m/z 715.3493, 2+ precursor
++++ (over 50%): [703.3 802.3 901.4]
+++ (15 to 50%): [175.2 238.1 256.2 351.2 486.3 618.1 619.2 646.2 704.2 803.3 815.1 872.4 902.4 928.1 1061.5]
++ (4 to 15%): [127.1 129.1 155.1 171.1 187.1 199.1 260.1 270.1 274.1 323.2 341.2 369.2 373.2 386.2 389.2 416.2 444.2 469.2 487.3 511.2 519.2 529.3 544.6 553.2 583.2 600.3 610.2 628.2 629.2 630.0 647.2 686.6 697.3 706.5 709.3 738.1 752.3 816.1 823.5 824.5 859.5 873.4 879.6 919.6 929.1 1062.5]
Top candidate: GPTLC[Carbamidomethyl]VVGC[Carbamidomethyl]PVDR (high, 99%)
Mods: carbamidomethylation on C5 and carbamidomethylation on C9
Intensity explained: 69%
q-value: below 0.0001
From protein: Kielin/chordin-like protein (Kcp, Q3U492)
Order not fixed by the main ion series: G1-P2, V11-D12
Marked peaks: 127.1 [a2]; 155.1 [b2]; 175.2 [y1]; 238.1 [b3-18]; 256.2 [b3]; 341.2 [a4]; 351.2 [b4-18]; 369.2 [b4]; 389.2 [y3]; 469.2 [y4-17]; 486.3 [y4]; 487.3 [y4 isotope]; 511.2 [b5-18]; 529.3 [b5]; 600.3 [a6]; 610.2 [b6-18]; 628.2 [b6 or y5-18]; 629.2 [y5-17 or y11-18^2]; 646.2 [y5]; 647.2 [y5 isotope]; 703.3 [y6]; 704.2 [y6 isotope]; 706.5 [prec-18^2]; 709.3 [b7-18]; 802.3 [y7]; 803.3 [y7 isotope]; 901.4 [y8]; 902.4 [y8 isotope]; 1061.5 [y9]; 1062.5 [y9 isotope]

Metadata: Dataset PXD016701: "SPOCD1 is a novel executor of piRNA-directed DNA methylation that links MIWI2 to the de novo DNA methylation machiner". The biological source of the sample is Mus musculus. The sample: material: foetal testis; time: embryonic day 16.5; genotype: Spocd1 HA-tagged (Spocd1HA/+); treatment: benzonase; extract: anti-HA immunoprecipitation. Protease used: trypsin. Data were collected with HCD fragmentation on Orbitrap Fusion Lumos. The fragment scans are low resolution (about ±0.5 m/z).